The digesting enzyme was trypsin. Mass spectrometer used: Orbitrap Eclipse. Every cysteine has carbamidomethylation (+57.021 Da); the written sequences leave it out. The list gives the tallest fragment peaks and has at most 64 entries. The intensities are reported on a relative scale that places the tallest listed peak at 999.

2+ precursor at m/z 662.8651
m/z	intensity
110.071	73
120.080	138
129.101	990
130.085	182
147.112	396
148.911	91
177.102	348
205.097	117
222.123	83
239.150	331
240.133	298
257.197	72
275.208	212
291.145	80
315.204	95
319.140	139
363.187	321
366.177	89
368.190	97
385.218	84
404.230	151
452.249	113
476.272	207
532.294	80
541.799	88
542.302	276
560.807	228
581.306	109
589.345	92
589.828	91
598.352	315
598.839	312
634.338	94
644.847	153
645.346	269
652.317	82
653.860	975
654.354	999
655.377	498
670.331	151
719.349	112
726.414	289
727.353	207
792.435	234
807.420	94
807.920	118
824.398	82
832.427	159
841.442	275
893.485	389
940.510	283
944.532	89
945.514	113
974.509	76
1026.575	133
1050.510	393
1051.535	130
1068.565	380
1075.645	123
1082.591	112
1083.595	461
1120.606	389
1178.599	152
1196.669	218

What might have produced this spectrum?
* QKQVDHILSEK, 0.99

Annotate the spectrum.
- imm. H, 110.071
- y1-H2O, 129.101
- y1-NH3, 130.085
- y1, 147.112
- b2-H2O, 239.150
- b2-NH3, 240.133
- y3, 363.187
- internal DHI, 366.177
- b3-NH3, 368.190
- b3, 385.218
- y4, 476.272
- b5-H2O, 581.306
- y10-H2O^2, 589.828
- y10^2, 598.839
- prec-H2O^2, 653.860
- prec-NH3^2, 654.354
- b6-NH3, 719.349
- y6, 726.414
- b7-NH3, 832.427
- y7, 841.442
- y8, 940.510
- b8-H2O, 944.532
- b8-NH3, 945.514
- y9-NH3, 1051.535
- y9, 1068.565
- y10, 1196.669

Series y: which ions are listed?
y1, y3, y4, y6, y7, y8, y9 and y10.

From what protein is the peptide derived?
AGC kinase (TGME49_226030, A0A125YVN4), residues 75 to 85.

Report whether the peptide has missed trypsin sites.
Yes, 1; the enzyme did not cut after K2.

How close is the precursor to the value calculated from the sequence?
Calculated m/z 662.8646 implies an error of +0.7 ppm.